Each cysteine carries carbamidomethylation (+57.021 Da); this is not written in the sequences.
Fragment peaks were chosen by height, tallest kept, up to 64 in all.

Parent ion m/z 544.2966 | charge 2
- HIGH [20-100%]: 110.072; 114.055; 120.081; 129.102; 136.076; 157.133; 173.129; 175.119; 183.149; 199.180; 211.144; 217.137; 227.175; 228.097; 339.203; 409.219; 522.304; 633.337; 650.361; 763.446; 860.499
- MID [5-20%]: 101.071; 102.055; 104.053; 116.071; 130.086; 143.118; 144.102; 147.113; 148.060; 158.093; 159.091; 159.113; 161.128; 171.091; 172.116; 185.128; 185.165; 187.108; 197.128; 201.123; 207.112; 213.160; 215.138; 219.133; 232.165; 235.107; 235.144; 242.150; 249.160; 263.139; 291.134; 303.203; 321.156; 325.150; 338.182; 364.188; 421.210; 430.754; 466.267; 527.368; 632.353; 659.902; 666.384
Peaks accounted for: 175.119: y1+ +R; 338.182: y2+ +Y; 409.219: y3+ +A; 522.304: y4+ +L; 650.361: y5+ +Q; 763.446: y6+ +L; 860.499: y7+ +P; 430.754: y7++; 114.055: b1+ +(ac)-A; 228.097: b2+ +N; 325.150: b3+ +P; 158.093: y1-NH3+; 321.156: y2-NH3+; 633.337: y5-NH3+; 421.210: b4-NH3+; 339.203: int PLQ; 101.071: imm(Q); 136.076: imm(Y)
Call: (ac)-ANPLQLAYR 0.99
Modifications: acetylation on the N-terminus; Precursor error: -3.3 ppm; Share of listed intensity explained: 42%; Cleavages seen: 8 of 8; Protein match: Eukaryotic translation initiation factor 2A (NCU06099, Q7S5I8); Location: 2-10

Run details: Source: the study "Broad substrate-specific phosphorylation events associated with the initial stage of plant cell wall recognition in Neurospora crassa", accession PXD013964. Organism: Neurospora crassa. Sample details: strain: FGSC 2489; genotype: wild type; medium: Vogel's salts, pre-grown on 2% sucrose; treatment: glucomannodextrins; dose: 2 mM; time: 2 minute. Enzyme used for proteolysis: trypsin. The spectra were recorded on Q Exactive.